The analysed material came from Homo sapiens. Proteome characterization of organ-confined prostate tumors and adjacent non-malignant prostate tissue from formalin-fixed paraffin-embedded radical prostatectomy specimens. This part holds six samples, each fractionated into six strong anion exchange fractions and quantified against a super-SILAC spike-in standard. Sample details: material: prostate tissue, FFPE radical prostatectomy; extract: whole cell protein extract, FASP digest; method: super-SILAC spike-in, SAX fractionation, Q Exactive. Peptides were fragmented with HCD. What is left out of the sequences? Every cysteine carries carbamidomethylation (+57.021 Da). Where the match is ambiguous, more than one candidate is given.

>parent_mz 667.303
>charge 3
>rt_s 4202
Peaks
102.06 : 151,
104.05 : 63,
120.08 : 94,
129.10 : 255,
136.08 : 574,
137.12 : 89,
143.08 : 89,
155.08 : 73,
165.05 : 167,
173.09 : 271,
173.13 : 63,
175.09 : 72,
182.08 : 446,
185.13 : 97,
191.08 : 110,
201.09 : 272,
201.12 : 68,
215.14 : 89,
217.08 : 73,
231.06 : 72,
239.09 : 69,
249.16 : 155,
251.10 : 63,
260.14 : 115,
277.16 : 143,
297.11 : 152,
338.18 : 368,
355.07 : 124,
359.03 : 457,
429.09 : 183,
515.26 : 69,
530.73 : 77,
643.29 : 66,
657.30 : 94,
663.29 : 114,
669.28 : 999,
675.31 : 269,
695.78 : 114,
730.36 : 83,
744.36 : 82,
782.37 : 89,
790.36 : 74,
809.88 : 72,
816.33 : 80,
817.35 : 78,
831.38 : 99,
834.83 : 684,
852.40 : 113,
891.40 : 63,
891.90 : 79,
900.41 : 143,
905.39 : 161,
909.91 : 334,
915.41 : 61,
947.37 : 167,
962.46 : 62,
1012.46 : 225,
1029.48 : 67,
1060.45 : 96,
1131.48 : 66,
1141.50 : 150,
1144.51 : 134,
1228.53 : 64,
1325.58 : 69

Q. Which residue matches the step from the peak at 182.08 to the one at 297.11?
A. Subtraction gives 115.03, which matches the residue mass of aspartate (D) (115.03).

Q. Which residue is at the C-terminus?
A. Tyrosine (Y).

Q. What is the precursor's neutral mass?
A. Computed: 1998.887 Da. Method: (m/z − 1.00728) × 3.

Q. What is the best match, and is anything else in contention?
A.
  AEMKSQPSETERLTDDY (prob. 0.99)

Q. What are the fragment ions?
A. 102.06 (immonium E); 104.05 (immonium M); 136.08 (immonium Y); 173.09 (a2); 182.08 (y1); 201.09 (b2); 297.11 (y2); 657.30 (b6-18); 663.29 (y11(2+)); 675.31 (b6); 744.36 (b13(2+)); 782.37 (y6); 852.40 (b15(2+)); 891.40 (y15-18(2+)); 891.90 (y15-17(2+)); 900.41 (y15(2+)); 909.91 (b16(2+)); 1012.46 (y8); 1141.50 (y9); 1228.53 (y10); 1325.58 (y11)

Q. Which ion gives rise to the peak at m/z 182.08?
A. What appears at m/z 182.08 is y1, namely the last residue (Y), charge 1+.

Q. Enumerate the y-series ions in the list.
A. y1, y2, y6, y8, y9, y10, y11 and y15.

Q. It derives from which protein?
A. Integrin alpha-3 (ITGA3, P26006), residues 1035 to 1051.